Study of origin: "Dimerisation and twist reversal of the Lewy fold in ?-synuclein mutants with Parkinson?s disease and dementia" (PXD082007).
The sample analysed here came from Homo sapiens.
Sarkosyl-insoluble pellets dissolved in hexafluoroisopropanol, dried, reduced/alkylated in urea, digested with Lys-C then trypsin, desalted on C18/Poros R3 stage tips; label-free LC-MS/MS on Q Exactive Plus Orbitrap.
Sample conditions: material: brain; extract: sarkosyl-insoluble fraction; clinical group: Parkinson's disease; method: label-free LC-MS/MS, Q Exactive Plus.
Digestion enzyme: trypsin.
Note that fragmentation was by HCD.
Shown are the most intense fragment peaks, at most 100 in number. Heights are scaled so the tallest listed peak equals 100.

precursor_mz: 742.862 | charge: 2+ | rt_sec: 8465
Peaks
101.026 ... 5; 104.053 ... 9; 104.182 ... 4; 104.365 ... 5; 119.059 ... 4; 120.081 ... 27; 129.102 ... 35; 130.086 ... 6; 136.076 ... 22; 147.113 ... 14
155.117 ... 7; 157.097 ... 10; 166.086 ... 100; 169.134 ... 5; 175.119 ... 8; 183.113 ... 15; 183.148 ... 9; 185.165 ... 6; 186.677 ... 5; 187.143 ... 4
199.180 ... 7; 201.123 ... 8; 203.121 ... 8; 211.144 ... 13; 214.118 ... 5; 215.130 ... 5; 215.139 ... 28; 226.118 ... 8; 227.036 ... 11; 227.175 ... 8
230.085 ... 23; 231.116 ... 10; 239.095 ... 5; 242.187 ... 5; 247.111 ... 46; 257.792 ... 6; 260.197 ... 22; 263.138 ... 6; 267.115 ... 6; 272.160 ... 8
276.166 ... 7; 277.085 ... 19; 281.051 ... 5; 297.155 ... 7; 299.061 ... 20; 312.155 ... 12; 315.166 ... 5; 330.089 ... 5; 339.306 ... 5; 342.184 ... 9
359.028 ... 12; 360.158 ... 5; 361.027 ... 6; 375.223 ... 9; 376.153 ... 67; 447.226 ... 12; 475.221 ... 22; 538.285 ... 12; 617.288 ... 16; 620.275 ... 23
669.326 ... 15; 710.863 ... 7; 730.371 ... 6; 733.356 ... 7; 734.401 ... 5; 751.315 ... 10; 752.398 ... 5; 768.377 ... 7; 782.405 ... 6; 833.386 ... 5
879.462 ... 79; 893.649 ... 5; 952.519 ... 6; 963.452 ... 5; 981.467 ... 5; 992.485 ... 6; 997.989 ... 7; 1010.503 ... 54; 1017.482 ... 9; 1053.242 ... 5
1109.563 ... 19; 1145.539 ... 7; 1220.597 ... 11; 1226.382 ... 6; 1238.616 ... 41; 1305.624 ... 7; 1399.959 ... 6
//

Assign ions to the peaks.
y1 +K: 147.11
y2 +L: 260.20
y3 +D: 375.22
y4 +Y: 538.29
y5 +M: 669.33
y6 +L: 782.41
y7 +P: 879.46
y8 +M: 1010.50
y9 +V: 1109.56
y10 +E: 1238.62
b2 +VM[Oxidation]: 247.11
b3 +E: 376.15
b4 +V: 475.22
y1-H2O: 129.10
y1-NH3: 130.09
y2-H2O: 242.19
y8-H2O: 992.49
y10-H2O: 1220.60
b2-CH4SO: 183.11
b3-CH4SO: 312.16
b7-CH4SO: 752.40
a4: 447.23
parent-CH4SO(2+): 710.86
MPL internal: 342.18
EVM internal: 360.16
PLMYD internal: 620.28
PLMYDL internal: 733.36
M immonium: 104.05
Y immonium: 136.08

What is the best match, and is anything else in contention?
VM[Oxidation]EVMPLMYDLK
How sure: 99%

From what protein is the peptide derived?
Pyruvate dehydrogenase phosphatase regulatory subunit, mitochondrial (PDPR, Q8NCN5), residues 434 to 445.

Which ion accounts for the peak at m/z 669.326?
m/z 669.326: y5, the last 5 residues (MYDLK), charge 1+.

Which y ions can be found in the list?
y1, y2, y3, y4, y5, y6, y7, y8, y9 and y10.

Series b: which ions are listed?
b2, b3 and b4.